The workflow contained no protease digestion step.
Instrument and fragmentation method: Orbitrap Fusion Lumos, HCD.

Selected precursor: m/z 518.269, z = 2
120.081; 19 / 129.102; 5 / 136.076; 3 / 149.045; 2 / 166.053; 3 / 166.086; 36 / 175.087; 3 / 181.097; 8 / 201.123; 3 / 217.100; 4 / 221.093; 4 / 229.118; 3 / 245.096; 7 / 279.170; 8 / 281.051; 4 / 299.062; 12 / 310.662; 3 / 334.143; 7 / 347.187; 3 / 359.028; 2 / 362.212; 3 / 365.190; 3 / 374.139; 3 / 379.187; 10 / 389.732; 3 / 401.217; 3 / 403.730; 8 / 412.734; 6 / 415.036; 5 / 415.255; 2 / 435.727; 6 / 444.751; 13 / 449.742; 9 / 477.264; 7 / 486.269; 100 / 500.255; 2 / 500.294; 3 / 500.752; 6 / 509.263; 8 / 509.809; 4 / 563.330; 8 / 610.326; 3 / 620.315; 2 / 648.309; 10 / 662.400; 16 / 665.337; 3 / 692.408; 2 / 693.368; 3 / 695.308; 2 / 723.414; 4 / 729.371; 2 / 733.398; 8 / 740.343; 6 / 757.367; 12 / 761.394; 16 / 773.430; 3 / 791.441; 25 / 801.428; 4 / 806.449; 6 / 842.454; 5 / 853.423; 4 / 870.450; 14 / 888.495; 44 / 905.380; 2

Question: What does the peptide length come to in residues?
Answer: Residues: 9.

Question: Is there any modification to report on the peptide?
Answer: Affirmative: oxidation on M1.

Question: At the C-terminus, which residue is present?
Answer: F (phenylalanine).

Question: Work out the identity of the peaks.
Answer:
120.081 → imm. F
166.086 → y1
181.097 → b2-CH4SO
201.123 → internal EV-CO
217.100 → a2
229.118 → internal EV
245.096 → b2
279.170 → y2
374.139 → b3
379.187 → b7++
435.727 → b8++
444.751 → y8++
486.269 → precursor-CH4SO++
509.263 → precursor-H2O++
563.330 → y5
662.400 → y6
693.368 → b7-CH4SO
729.371 → a7
740.343 → b7-NH3
757.367 → b7
773.430 → y7-H2O
791.441 → y7
806.449 → b8-CH4SO
842.454 → a8
853.423 → b8-NH3
870.450 → b8
888.495 → y8

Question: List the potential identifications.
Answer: M[Oxidation]PEVRGALF (prob. 99%)